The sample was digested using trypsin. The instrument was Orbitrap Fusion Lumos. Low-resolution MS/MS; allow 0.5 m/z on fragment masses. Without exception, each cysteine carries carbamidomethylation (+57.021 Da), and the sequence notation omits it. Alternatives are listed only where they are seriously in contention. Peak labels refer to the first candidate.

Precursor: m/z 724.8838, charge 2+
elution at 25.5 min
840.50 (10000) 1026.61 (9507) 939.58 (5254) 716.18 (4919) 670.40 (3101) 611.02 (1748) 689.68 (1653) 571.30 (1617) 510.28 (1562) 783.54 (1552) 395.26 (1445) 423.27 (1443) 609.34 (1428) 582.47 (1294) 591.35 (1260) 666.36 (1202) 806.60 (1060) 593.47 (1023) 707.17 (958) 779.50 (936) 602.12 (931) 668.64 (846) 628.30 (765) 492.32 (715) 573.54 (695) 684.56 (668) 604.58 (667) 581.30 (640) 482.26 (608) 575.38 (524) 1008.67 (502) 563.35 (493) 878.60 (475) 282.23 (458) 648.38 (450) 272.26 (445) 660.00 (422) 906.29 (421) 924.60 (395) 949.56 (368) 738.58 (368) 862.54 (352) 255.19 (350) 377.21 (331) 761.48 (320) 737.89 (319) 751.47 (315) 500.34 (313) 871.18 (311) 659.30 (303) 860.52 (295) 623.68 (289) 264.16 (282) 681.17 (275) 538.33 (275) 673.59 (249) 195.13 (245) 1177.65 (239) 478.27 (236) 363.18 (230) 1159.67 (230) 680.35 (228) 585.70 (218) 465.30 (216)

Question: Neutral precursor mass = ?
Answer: In daltons, 1447.753, from (m/z − 1.00728) × 2.

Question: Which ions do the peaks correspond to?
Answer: 272.26 = y2 +PR, 500.34 = y4 +NN, 571.30 = y5 +A, 670.40 = y6 +V, 783.54 = y7 +I, 840.50 = y8 +G, 939.58 = y9 +V, 1026.61 = y10 +S, 582.47 = y11²⁺ +H, 611.02 = y12²⁺ +G, 668.64 = y13²⁺ +D, 423.27 = b4, 510.28 = b5 +S, 609.34 = b6 +V, 666.36 = b7 +G, 779.50 = b8 +I, 878.60 = b9 +V, 949.56 = b10 +A, 1177.65 = b12 +NN, 255.19 = y2-NH3, 1008.67 = y10-H2O, 492.32 = b5-H2O, 591.35 = b6-H2O, 648.38 = b7-H2O, 761.48 = b8-H2O, 860.52 = b9-H2O, 1159.67 = b12-H2O, 395.26 = a4, 581.30 = a6, 751.47 = a8, 716.18 = p-H2O²⁺

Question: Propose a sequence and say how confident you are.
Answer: LDGHSVGIVANNPR
P(correct): 99%